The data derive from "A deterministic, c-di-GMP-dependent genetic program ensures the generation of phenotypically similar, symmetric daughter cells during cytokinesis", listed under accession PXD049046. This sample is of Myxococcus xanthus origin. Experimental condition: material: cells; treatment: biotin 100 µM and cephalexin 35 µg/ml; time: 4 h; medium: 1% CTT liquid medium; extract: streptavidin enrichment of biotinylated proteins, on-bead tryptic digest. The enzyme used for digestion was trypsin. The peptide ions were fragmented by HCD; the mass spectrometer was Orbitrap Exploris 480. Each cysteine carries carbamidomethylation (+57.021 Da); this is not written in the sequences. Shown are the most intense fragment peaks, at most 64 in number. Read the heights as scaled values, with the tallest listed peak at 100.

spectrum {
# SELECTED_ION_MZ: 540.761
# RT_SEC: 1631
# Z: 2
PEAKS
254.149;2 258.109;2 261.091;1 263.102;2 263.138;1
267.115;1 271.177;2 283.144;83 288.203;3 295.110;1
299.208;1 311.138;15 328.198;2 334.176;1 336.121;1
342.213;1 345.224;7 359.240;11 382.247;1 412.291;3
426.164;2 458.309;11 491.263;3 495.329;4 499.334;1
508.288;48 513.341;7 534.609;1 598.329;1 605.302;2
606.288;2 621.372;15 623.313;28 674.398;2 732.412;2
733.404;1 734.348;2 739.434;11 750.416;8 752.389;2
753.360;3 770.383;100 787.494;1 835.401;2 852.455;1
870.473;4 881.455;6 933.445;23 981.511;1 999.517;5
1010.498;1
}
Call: FYFDYGLR
Chance of being right: 99%
Modified residues: none; Elemental formula: C54H69N11O13; Theoretical neutral mass: 1079.5076 Da; Share of listed intensity explained: 74%; Cleavages seen: 6 of 7; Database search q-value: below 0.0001; Measured neutral mass: 1079.507 Da; Order not shown by the fragments: L7-R8
Labelled peaks:
- 263.102: internal-FD
- 271.177: y_2-NH3
- 283.144: a_2
- 288.203: y_2
- 311.138: b_2
- 328.198: y_3-NH3
- 334.176: internal-YGL
- 336.121: internal-DYG
- 345.224: y_3
- 426.164: internal-YFD
- 491.263: y_4-NH3
- 508.288: y_4
- 605.302: y_5-H2O
- 606.288: y_5-NH3
- 623.313: y_5
- 753.360: y_6-NH3
- 770.383: y_6
- 933.445: y_7
Looks chimeric with: KGIITPEMEYVALR [z=3] - b_3 299.208, y_3 359.240, b_4 412.291, y_4 458.309, b_5 513.341, y_5 621.372, b_7 739.434, y_6 750.416, b_8 870.473, y_7 881.455, b_9 999.517, y_8 1010.498